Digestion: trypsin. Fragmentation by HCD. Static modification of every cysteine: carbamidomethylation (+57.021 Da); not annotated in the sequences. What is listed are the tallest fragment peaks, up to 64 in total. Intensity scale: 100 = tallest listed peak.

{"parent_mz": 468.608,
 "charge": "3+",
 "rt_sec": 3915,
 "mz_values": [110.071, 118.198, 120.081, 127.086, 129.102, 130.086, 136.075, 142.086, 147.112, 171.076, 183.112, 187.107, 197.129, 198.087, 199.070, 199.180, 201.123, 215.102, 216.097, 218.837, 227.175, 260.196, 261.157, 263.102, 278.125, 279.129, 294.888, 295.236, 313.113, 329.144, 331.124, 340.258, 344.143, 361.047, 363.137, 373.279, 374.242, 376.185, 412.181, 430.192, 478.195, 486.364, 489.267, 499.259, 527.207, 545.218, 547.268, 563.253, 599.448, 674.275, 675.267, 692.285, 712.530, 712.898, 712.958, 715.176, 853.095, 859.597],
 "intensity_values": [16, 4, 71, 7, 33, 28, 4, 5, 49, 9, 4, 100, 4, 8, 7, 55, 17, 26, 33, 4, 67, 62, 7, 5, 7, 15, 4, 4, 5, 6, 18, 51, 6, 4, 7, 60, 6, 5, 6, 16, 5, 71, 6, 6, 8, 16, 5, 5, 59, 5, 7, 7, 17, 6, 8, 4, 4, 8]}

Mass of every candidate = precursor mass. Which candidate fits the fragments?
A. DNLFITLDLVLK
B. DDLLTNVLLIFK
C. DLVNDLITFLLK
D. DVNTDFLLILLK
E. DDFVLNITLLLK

D, which is DVNTDFLLILLK. For the b and y ions, the match counts are 2 for A, 2 for B, 3 for C, 12 for D and 4 for E.

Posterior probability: 0.99
Assignments: imm F 120.081 | y1-H2O 129.102 | y1-NH3 130.086 | y1 147.112 | a2 187.107 | NT-H2O internal 198.087 | LL-CO internal 199.180 | b2 215.102 | NT internal 216.097 | LL internal 227.175 | y2 260.196 | FL internal 261.157 | DF internal 263.102 | NTD-H2O internal 313.113 | b3 329.144 | NTD internal 331.124 | LLI internal 340.258 | y3 373.279 | FLL internal 374.242 | DFL internal 376.185 | b4-H2O 412.181 | b4 430.192 | NTDF internal 478.195 | y4 486.364 | DFLL internal 489.267 | b5-H2O 527.207 | b5 545.218 | y5 599.448 | b6-H2O 674.275 | b6 692.285 | y6 712.530 | y7 859.597